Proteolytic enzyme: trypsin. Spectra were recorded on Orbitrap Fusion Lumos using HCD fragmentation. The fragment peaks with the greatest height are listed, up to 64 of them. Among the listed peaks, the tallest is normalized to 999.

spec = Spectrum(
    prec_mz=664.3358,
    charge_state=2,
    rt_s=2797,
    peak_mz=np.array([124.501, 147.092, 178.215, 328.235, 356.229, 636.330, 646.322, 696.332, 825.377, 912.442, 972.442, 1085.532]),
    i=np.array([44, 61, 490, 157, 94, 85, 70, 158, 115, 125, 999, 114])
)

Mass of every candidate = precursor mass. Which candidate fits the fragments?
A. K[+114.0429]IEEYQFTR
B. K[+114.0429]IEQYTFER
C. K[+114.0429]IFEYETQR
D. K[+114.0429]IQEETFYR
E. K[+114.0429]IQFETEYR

Answer C: K[+114.0429]IFEYETQR. Tally of matched b and y ions: 3 for A, 3 for B, 5 for C, 3 for D and 3 for E.

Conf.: 0.99
Fragment assignments: 328.235 a2, 356.229 b2, 696.332 y5, 825.377 y6, 972.442 y7, 1085.532 y8